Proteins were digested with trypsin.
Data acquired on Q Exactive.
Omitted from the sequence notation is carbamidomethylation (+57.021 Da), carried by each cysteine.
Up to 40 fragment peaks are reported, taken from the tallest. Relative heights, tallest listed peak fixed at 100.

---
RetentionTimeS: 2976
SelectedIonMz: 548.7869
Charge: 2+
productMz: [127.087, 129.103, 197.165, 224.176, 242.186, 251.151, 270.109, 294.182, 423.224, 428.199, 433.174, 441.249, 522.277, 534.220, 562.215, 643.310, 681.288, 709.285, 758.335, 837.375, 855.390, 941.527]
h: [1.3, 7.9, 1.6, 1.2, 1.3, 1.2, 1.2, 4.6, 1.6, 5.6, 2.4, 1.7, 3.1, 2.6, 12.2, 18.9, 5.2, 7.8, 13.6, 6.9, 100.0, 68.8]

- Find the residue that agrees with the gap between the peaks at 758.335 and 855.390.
  That is a gap of 97.055, so it matches proline (P) (residue mass 97.053).

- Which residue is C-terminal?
  It is lysine (K).

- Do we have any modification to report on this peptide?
  No reportable modification.

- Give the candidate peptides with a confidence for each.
  KLPDGYEFK
Match confidence: 99%
Runners-up: none

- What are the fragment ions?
  855.390 y7 | 643.310 y5 | 758.335 y6 | 562.215 PDGYE internal | 129.103 y1-H2O | 709.285 PDGYEF internal | 837.375 y7-H2O | 428.199 y7++ | 294.182 y2 | 433.174 PDGY internal | 423.224 y3 | 242.186 b2 | 224.176 b2-H2O | 270.109 PDG internal

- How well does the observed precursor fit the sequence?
  Theoretical m/z = 548.7873, thus error = -0.7 ppm.

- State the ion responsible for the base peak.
  That's y7 at m/z 855.390, in other words the last 7 residues (PDGYEFK), charge 1+.